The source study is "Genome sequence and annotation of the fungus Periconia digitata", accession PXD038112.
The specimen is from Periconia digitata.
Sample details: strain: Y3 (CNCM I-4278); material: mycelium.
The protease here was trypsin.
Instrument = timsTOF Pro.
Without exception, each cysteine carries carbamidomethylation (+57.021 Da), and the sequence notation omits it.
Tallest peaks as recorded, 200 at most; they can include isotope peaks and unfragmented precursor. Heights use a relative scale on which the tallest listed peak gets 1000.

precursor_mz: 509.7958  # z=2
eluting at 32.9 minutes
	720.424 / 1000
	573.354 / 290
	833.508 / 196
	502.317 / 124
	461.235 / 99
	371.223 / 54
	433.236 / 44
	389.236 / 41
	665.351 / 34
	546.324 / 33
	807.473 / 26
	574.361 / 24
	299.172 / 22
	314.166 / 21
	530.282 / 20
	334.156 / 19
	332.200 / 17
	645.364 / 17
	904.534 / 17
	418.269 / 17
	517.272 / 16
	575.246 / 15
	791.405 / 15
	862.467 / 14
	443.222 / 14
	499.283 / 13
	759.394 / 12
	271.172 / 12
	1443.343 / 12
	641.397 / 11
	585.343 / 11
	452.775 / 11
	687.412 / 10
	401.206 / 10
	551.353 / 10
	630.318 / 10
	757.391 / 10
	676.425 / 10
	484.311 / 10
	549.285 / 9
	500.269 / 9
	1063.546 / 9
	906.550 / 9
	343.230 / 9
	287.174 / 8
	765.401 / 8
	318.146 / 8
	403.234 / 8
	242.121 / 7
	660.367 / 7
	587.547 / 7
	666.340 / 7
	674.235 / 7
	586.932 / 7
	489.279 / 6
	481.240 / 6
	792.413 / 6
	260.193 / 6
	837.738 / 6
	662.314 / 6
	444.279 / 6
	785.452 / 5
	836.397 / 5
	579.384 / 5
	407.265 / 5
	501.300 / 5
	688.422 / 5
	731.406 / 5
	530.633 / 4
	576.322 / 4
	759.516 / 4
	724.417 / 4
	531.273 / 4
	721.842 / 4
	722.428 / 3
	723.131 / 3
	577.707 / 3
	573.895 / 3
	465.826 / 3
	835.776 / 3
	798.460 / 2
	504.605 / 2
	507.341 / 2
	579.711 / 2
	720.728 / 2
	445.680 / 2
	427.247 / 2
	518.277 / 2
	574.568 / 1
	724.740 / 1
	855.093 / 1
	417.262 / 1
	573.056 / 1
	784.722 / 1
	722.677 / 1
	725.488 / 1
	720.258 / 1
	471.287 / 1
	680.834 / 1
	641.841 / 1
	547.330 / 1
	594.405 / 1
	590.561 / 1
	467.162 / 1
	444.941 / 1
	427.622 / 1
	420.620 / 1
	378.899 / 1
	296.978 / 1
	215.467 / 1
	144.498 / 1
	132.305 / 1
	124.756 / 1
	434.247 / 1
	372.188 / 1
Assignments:
| m/z | ion |
|---|---|
| 260.193 | y2 +LK |
| 389.236 | y3 +E |
| 502.317 | y4 +I |
| 573.354 | y5 +A |
| 720.424 | y6 +F |
| 833.508 | y7 +I |
| 417.262 | y7++ |
| 904.534 | y8 +A |
| 452.775 | y8++ |
| 299.172 | b4 |
| 517.272 | b6 +FA |
| 759.394 | b8 +IE |
| 371.223 | y3-H2O |
| 484.311 | y4-H2O |
| 271.172 | a4 |
| 489.279 | a6 |
| 731.406 | a8 |
| 314.166 | internal AIE |
| 461.235 | internal FAIE |
| 518.277 | b6 M+1 |
| 574.361 | y5 M+1 |
Peptide: GGAIFAIELK 99%
Monoisotopic mass: 1017.5859 Da; Backbone bonds with an ion: 7 of 9; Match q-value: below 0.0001; Species: Periconia digitata; Neutral mass: 1017.577 Da; Order taken from the database: L9-K10